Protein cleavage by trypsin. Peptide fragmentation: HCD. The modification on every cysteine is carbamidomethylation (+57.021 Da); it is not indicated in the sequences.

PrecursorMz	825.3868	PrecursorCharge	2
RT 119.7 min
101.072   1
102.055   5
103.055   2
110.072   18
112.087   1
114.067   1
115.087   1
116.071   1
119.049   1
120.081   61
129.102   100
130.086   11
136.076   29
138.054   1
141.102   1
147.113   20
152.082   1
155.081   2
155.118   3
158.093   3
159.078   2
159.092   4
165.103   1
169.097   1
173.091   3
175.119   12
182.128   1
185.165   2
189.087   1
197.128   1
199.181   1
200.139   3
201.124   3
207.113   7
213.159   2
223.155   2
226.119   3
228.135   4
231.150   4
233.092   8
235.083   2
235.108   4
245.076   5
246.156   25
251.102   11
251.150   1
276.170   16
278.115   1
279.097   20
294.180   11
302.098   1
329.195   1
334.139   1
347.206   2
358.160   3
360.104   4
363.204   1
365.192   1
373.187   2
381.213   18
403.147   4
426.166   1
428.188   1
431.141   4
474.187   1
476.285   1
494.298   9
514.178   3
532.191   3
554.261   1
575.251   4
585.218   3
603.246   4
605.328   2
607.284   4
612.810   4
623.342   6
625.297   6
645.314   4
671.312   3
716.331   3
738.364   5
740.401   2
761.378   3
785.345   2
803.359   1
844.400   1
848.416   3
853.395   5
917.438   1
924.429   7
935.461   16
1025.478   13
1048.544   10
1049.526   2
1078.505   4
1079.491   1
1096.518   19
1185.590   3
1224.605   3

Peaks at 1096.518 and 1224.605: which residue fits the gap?
The gap is 128.087, which matches lysine (K), residue mass 128.095.

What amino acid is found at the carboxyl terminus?
Lysine, symbol K.

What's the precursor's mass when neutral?
By the relation M = (m/z − 1.00728) × 2, M is 1648.759 Da.

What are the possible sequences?
YDFKATADDELSFK
Confidence: secure, 99%

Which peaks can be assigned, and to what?
imm(E) 102.055
imm(F) 120.081
y(1)-H2O 129.102
y(1)-NH3 130.086
imm(Y) 136.076
y(1) 147.113
int(AT-H2O) 155.081
int(AT) 173.091
int(KA) 200.139
int(LS) 201.124
int(SF-CO) 207.113
int(SF) 235.108
int(DE) 245.076
a(2) 251.102
y(2)-H2O 276.170
b(2) 279.097
y(2) 294.180
int(ADD) 302.098
int(FKA) 347.206
int(DEL) 358.160
int(DDE) 360.104
y(3)-H2O 363.204
y(3) 381.213
int(TADD) 403.147
b(3) 426.166
int(ADDE) 431.141
y(4)-H2O 476.285
y(4) 494.298
b(4) 554.261
y(5)-H2O 605.328
b(5)-H2O 607.284
y(11)++ 612.810
y(5) 623.342
b(5) 625.297
y(6) 738.364
y(7) 853.395
y(8) 924.429
y(9) 1025.478
y(10)-H2O 1078.505
y(10)-NH3 1079.491
y(10) 1096.518
y(11) 1224.605

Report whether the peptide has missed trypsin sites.
1 missed, following K4.

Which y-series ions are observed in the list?
y1, y2, y3, y4, y5, y6, y7, y8, y9, y10 and y11.